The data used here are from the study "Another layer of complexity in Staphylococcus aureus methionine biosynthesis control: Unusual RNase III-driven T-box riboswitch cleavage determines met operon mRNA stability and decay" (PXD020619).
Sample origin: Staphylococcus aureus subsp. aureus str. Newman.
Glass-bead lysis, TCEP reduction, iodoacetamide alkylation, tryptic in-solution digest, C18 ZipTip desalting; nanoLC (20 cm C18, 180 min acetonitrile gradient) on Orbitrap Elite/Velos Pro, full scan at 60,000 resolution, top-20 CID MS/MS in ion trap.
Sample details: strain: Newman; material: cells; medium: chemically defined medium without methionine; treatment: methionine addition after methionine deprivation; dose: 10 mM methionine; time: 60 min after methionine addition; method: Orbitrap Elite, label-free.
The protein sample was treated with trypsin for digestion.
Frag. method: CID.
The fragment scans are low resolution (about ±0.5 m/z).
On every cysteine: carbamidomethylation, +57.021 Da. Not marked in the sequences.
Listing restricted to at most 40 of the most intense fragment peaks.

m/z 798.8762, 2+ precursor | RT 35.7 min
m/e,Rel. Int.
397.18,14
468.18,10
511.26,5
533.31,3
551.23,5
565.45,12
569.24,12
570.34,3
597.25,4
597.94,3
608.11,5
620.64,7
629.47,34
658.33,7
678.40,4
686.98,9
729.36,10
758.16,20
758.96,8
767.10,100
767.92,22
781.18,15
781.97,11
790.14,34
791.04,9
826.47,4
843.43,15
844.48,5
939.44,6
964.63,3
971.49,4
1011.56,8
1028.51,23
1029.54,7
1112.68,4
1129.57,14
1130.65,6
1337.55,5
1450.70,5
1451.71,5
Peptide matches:
* [Gln->pyro-Glu]-QIDGATGQNAM[Oxidation]NHIK [very high]
Modified residues: cyclisation to pyroglutamate on the N-terminus and oxidation on M11
Elemental formula: C65H105N21O24S
Mass error: +1.0 ppm
Share of listed intensity explained: 55%
Cleavages seen: 11 of 14
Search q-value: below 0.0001
Observed mass: 1595.738 Da
Peak assignments: [(790.14, "precursor-18^2"), (629.47, "y12^2"), (1028.51, "y9"), (843.43, "y7"), (397.18, "b4 or y3"), (1129.57, "y10"), (565.45, "y10^2"), (569.24, "b6"), (468.18, "b5"), (729.36, "y6"), (686.98, "y13^2"), (1011.56, "y9-17"), (1029.54, "y9 iso1"), (658.33, "y5"), (1130.65, "y10 iso1"), (939.44, "b10"), (1450.70, "b14"), (1451.71, "b14 iso1"), (511.26, "y4"), (844.48, "y7 iso1"), (1337.55, "b13"), (551.23, "b6-18"), (971.49, "y8"), (826.47, "y7-17"), (570.34, "b6 iso1")]